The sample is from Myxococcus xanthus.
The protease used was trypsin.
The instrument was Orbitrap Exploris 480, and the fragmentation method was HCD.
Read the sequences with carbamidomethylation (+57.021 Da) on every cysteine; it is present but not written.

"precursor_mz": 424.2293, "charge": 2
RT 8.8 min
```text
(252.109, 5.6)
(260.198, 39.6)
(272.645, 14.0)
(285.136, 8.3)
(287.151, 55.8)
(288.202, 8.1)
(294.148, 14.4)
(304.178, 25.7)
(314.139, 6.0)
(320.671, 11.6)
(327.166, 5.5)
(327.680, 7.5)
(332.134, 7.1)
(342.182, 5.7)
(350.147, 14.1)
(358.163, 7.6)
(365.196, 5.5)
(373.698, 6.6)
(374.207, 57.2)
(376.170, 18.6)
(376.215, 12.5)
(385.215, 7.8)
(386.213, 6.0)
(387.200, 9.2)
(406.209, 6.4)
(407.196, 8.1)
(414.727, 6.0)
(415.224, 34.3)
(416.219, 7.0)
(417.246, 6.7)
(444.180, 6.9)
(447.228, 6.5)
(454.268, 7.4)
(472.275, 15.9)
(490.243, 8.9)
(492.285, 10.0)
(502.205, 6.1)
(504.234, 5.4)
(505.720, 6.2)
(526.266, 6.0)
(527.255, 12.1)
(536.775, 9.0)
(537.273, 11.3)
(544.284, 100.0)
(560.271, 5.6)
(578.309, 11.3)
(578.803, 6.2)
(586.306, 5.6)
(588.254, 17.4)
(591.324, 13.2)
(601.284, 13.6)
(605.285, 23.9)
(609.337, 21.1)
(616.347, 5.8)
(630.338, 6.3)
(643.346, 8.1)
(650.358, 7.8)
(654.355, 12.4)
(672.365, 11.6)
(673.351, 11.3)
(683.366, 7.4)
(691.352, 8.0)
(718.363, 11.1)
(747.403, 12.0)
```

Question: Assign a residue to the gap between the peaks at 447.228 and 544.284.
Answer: With a residue mass of 97.053, proline (P) matches the gap of 97.056.

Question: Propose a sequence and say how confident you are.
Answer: FRPGQSR 0.90

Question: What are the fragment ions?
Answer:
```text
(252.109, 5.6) unknown
(260.198, 39.6) unknown
(272.645, 14.0) y5^2+
(285.136, 8.3) unknown
(287.151, 55.8) b2-NH3
(288.202, 8.1) unknown
(294.148, 14.4) unknown
(304.178, 25.7) b2
(314.139, 6.0) unknown
(320.671, 11.6) unknown
(327.166, 5.5) unknown
(327.680, 7.5) unknown
(332.134, 7.1) unknown
(342.182, 5.7) y6-NH3^2+
(350.147, 14.1) unknown
(358.163, 7.6) unknown
(365.196, 5.5) unknown
(373.698, 6.6) unknown
(374.207, 57.2) unknown
(376.170, 18.6) unknown
(376.215, 12.5) unknown
(385.215, 7.8) unknown
(386.213, 6.0) unknown
(387.200, 9.2) unknown
(406.209, 6.4) unknown
(407.196, 8.1) unknown
(414.727, 6.0) unknown
(415.224, 34.3) prec-H2O^2+
(416.219, 7.0) unknown
(417.246, 6.7) unknown
(444.180, 6.9) unknown
(447.228, 6.5) y4
(454.268, 7.4) unknown
(472.275, 15.9) unknown
(490.243, 8.9) unknown
(492.285, 10.0) unknown
(502.205, 6.1) unknown
(504.234, 5.4) unknown
(505.720, 6.2) unknown
(526.266, 6.0) y5-H2O
(527.255, 12.1) y5-NH3
(536.775, 9.0) unknown
(537.273, 11.3) unknown
(544.284, 100.0) y5
(560.271, 5.6) unknown
(578.309, 11.3) unknown
(578.803, 6.2) unknown
(586.306, 5.6) b5
(588.254, 17.4) unknown
(591.324, 13.2) unknown
(601.284, 13.6) unknown
(605.285, 23.9) unknown
(609.337, 21.1) unknown
(616.347, 5.8) unknown
(630.338, 6.3) unknown
(643.346, 8.1) unknown
(650.358, 7.8) unknown
(654.355, 12.4) unknown
(672.365, 11.6) unknown
(673.351, 11.3) b6
(683.366, 7.4) y6-NH3
(691.352, 8.0) unknown
(718.363, 11.1) unknown
(747.403, 12.0) unknown
```